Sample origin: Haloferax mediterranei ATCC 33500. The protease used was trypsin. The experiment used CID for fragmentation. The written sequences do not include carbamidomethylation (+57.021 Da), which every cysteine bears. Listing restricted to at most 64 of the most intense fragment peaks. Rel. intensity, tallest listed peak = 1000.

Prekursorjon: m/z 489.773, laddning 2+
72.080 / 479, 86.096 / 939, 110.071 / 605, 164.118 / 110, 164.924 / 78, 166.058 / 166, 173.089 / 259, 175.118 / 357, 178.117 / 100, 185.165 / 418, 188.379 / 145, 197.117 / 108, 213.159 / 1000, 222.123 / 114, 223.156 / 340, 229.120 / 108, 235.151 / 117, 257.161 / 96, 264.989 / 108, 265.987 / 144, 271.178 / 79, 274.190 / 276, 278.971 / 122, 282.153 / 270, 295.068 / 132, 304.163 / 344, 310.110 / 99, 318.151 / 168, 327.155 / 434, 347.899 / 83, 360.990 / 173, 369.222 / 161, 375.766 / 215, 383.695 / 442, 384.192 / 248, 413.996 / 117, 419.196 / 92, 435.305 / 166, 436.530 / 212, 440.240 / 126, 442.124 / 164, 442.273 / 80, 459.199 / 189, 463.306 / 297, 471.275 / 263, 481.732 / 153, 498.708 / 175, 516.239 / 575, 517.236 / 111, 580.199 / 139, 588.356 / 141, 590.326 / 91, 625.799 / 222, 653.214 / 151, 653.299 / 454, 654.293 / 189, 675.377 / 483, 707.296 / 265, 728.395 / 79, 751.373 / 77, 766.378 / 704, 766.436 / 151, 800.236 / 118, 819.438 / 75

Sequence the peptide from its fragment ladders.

The precursor ion (m/z 489.773, charge 2+) has a neutral mass of 977.531 Da.

y fragments, read from the C-terminus, starting with one water and one proton (19.018):
y1 175.118: +156.100 = R
y2 304.163: +129.045 = E
y3 419.196: +115.033 = D
y4 516.239: +97.043 = P
y5 653.299: +137.060 = H
y6 766.378: +113.079 = L/I
What is left from the last y ion to MH+: 212.16 = tentatively L/I + V, order unknown

b series | from N-terminus | start H+ (1.007):
b2 213.159: +212.152 = tentatively L/I + V, order unknown
b4 463.306: +250.147 = tentatively H + L/I, order unknown
b6 675.377: +212.071 = tentatively D + P, order unknown
What is left from the last b ion to MH+ less water: 285.15 = tentatively E + R, or V + W, order unknown

So far the sequence reads {212.152}LHPDER, with masses in place of the unread parts. I and L are not distinguished.

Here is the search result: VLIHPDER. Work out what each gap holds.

- VL: calculated 212.152, observed 212.152
Whole peptide: calculated 977.529 Da, measured 977.531.

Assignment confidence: 0.99
Fragment matches: 175.118 (y_1+); 304.163 (y_2+); 419.196 (y_3+); 516.239 (y_4+); 653.299 (y_5+); 327.155 (y_5++); 766.378 (y_6+); 383.695 (y_6++); 440.240 (y_7++); 213.159 (b_2+); 463.306 (b_4+); 675.377 (b_6+); 318.151 (y_5-H2O++); 185.165 (a_2+); 435.305 (a_4+); 72.080 (imm V); 86.096 (imm L/I); 110.071 (imm H)